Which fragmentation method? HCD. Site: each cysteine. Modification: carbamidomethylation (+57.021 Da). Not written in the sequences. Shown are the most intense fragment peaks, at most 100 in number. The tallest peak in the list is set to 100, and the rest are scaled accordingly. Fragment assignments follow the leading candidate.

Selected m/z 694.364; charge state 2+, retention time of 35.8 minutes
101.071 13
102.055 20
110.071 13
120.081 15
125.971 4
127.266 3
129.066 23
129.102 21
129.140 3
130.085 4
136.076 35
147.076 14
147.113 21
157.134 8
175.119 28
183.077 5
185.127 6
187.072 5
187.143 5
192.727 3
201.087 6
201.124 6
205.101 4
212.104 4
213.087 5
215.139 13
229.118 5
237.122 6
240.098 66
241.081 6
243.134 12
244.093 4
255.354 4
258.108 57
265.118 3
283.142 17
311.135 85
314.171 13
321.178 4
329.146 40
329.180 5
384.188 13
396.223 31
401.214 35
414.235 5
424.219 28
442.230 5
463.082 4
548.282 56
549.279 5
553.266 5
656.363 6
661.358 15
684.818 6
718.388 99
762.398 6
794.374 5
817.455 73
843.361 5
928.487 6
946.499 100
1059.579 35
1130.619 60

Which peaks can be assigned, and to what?
immonium Q (101.071), a1 (102.055), immonium F (120.081), internal AI-CO (157.134), y1 (175.119), internal AI (185.127), internal EV-CO (201.124), internal IE-CO (215.139), internal EV (229.118), b2-H2O (240.098), b2-NH3 (241.081), internal IE (243.134), b2 (258.108), b3-H2O (311.135), internal AIE (314.171), b3 (329.146), y3-NH3 (384.188), y3 (401.214), a4 (414.235), b4-H2O (424.219), b4 (442.230), y4 (548.282), b5-H2O (553.266), y6 (718.388), y7 (817.455), y8-H2O (928.487), y8 (946.499), y9 (1059.579), y10 (1130.619)

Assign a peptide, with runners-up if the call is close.
EQAIEVGIFPER
Confidence: 99%

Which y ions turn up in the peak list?
y1, y3, y4, y6, y7, y8, y9 and y10.

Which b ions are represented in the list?
b2, b3 and b4.

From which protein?
Phosphatidylinositol 4-kinase type 2-beta (PI4K2B, Q8TCG2), residues 114 to 125.